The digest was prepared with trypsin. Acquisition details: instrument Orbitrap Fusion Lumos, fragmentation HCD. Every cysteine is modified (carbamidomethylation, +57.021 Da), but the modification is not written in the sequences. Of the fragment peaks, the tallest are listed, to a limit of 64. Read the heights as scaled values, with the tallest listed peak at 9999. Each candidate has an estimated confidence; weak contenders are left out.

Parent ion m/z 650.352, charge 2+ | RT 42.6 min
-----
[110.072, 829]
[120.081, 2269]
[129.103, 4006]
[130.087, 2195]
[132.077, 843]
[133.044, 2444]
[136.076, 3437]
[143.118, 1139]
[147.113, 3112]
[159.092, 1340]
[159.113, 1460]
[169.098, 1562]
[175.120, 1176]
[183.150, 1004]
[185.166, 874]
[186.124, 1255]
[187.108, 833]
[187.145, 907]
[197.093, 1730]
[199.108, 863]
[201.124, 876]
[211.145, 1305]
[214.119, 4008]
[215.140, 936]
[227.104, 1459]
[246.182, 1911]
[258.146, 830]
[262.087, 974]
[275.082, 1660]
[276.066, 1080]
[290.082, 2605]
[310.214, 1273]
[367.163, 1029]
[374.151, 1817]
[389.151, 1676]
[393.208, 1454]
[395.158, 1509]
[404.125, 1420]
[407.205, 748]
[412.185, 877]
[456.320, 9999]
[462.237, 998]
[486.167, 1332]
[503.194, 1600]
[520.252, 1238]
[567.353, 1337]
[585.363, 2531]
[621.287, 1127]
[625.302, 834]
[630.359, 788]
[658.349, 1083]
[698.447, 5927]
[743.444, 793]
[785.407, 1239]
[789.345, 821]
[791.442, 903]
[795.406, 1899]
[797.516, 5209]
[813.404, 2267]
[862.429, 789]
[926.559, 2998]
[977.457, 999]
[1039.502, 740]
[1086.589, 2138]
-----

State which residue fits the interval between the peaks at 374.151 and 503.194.
Observed difference: 129.043. Matching residue: glutamate (E). Residue mass: 129.043.

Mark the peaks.
m/z 147.113: y1
m/z 246.182: y2
m/z 456.320: y4
m/z 585.363: y5
m/z 698.447: y6
m/z 797.516: y7
m/z 926.559: y8
m/z 1086.589: y9
m/z 214.119: b2
m/z 374.151: b3
m/z 503.194: b4
m/z 129.103: y1-18
m/z 130.087: y1-17
m/z 567.353: y5-18
m/z 197.093: b2-17
m/z 486.167: b4-17
m/z 186.124: a2
m/z 183.150: PL-28 internal
m/z 199.108: EP-28 internal
m/z 211.145: PL internal
m/z 227.104: EP internal
m/z 262.087: CE-28 internal
m/z 275.082: NC internal
m/z 290.082: CE internal
m/z 310.214: PLV internal
m/z 389.151: CEV internal
m/z 404.125: NCE internal
m/z 133.044: immonium C(cam)

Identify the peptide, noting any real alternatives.
VNCEVLEPLVK 0.99
Probably co-isolated: VAHREGYPEIGLYWEK, 3+, precursor 649.66. Ions: y3 462.237, y4 625.302, y6 795.406, b7 813.404, b9 1039.502